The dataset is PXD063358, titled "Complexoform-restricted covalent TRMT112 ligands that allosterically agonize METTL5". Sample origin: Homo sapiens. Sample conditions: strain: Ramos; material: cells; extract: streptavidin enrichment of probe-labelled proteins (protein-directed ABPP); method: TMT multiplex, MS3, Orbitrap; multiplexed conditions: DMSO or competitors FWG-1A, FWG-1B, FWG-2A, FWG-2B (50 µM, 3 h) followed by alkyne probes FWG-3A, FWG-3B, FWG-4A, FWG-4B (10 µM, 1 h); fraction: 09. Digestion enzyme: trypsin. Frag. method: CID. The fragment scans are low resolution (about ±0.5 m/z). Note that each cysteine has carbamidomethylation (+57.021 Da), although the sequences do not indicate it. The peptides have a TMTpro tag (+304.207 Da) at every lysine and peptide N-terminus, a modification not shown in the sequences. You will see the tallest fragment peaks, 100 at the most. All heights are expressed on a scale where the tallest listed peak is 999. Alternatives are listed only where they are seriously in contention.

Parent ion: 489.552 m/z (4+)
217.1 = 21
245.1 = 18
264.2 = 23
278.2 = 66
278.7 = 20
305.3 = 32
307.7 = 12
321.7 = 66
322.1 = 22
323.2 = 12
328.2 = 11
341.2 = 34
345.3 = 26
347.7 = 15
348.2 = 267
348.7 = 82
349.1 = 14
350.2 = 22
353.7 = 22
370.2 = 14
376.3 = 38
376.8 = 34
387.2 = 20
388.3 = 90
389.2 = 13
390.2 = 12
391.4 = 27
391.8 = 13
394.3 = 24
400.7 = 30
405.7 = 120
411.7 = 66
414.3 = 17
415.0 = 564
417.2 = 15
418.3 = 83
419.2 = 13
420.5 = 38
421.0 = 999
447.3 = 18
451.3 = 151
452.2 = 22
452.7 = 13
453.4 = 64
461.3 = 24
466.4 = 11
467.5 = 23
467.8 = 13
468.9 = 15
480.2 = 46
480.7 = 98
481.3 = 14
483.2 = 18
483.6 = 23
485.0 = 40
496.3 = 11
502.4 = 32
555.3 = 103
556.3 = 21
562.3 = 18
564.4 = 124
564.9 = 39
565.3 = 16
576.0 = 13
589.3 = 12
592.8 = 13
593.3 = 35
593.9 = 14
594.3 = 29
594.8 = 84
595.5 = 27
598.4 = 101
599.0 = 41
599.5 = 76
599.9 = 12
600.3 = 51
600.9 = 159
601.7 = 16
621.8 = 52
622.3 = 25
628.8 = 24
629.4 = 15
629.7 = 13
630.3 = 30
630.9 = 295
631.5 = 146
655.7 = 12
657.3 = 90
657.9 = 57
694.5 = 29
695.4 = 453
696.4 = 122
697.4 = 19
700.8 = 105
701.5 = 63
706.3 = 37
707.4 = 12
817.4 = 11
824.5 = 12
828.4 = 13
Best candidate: LHSGEKPFK (0.70) or IHSGEKPFK (0.25)
Peaks accounted for, assuming the first:
348.2  y3(2+)
350.2  b4(2+)
405.7  b5-H2O(2+)
415.0  b5(2+)
418.3  b1
419.2  b1+i
421.0  b6(3+)
451.3  y1
452.2  y1+i
555.3  b2
556.3  b2+i
564.4  y4(2+)
598.4  y2
630.9  b6(2+)
657.3  y6(2+)
695.4  y3
696.4  y3+i
700.8  y7(2+)